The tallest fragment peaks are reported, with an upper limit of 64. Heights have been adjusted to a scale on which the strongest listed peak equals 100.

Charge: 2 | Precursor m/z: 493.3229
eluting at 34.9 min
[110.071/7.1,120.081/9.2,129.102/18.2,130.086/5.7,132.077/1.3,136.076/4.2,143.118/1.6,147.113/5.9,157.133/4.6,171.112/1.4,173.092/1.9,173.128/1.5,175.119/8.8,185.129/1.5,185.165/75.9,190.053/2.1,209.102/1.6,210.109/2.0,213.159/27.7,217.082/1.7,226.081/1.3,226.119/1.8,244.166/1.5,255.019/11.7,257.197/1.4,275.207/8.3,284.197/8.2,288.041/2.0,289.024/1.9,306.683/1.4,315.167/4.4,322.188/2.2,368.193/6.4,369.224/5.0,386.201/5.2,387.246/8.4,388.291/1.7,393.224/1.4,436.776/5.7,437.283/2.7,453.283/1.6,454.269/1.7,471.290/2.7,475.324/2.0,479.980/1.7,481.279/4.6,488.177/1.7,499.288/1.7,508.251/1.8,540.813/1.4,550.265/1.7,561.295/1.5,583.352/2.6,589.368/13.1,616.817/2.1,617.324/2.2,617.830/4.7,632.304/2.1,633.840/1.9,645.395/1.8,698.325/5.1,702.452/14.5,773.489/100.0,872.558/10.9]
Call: LVALNSLKK - very high, 99%
Mods: none
Calculated mass: 984.6332 Da
Mass error: -1.9 ppm
Intensity explained: 72%
Cleavages seen: 8 of 8
Protein: Volume-regulated anion channel subunit LRRC8E (LRRC8E, Q6NSJ5)
Taxon: Homo sapiens
Precursor neutral mass: 984.631 Da
Order not shown by the fragments: none
Peak annotations: 129.10 -> y1-H2O; 130.09 -> y1-NH3; 143.12 -> int VA-CO; 147.11 -> y1; 157.13 -> int AL-CO; 171.11 -> int VA; 185.13 -> int AL; 185.17 -> a2; 213.16 -> b2; 257.20 -> y2-H2O; 275.21 -> y2; 284.20 -> b3; 315.17 -> int LNS; 386.20 -> int ALNS; 387.25 -> y7++; 388.29 -> y3; 436.78 -> y8++; 475.32 -> y4; 589.37 -> y5; 702.45 -> y6; 773.49 -> y7; 872.56 -> y8

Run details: In terms of species, the sample is from Homo sapiens. Digestion protease: trypsin. Fragmentation type: HCD.